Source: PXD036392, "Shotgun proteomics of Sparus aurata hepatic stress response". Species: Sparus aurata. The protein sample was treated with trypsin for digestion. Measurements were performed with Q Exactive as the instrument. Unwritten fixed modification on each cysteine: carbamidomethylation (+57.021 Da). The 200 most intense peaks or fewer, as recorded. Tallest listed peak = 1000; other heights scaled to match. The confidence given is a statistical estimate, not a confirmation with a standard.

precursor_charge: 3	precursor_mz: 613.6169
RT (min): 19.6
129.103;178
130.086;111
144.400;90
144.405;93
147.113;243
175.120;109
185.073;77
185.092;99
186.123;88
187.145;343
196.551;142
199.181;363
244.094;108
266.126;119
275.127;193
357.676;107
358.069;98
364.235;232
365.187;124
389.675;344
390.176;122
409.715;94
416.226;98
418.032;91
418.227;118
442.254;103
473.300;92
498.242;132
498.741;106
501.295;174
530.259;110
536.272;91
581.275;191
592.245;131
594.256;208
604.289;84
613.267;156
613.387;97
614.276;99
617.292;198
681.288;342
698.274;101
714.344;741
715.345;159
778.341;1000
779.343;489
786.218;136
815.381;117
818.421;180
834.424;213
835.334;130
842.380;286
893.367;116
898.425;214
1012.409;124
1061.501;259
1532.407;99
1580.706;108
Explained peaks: y1-H2O (129.103); y1-NH3 (130.086); y1 (147.113); internal-PS (185.092); a2 (199.181); internal-QD (244.094); internal-HH (275.127); y7-CH4SO++ (357.676); b3 (364.235); y3 (365.187); y7++ (389.675); y7++ isotope (390.176); b7++ (409.715); a4 (473.300); b4 (501.295); y5-CH4SO (530.259); y5 (594.256); y6-CH4SO (617.292); y6 (681.288); y7-CH4SO (714.344); y7-CH4SO isotope (715.345); y7 (778.341); y7 isotope (779.343); b7 (818.421); y8 (893.367); b9 (1061.501)
Top hit: ILHHSTEQDPSNDM(+15.99)AK (high)
Formula: C75H119N23O29S
Calculated mass: 1837.8265 Da
Bond coverage: 9 of 15
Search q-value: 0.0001
Neutral mass: 1837.829 Da
Order taken from the database: I1-H3, S5-E7, N12-D13, M14-A15